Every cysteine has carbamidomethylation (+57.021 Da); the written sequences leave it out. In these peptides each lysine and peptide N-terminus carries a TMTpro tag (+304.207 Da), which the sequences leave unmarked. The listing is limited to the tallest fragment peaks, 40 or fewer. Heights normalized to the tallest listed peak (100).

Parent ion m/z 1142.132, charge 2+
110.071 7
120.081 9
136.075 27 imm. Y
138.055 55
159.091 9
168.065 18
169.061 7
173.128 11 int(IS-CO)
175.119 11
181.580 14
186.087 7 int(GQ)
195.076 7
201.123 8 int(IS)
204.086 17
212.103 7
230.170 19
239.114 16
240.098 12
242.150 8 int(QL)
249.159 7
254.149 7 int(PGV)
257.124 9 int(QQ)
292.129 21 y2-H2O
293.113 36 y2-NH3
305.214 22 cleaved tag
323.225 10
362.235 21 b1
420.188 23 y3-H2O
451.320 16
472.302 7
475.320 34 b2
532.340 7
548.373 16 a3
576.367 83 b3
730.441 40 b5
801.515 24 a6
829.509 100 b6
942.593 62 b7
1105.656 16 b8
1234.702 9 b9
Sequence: GLTPGVIYEGQLISIQQY
Confidence: 0.90
Modifications: only the fixed ones; Theoretical neutral mass: 2282.2483 Da; Cleavages seen: 8 of 17; Protein: Fibronectin (Fn1, P11276); Protein positions: 670-687; Neutral mass: 2282.249 Da; Order not fixed by the main ion series: P4-G5, G10-Y18

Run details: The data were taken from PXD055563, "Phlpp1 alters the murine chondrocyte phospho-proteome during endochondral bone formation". Biological source: Mus musculus. Conditions of this sample: material: chondrocytes; extract: total protein (unenriched); fraction: 08. Enzyme: trypsin. These spectra were measured on Orbitrap Fusion Lumos.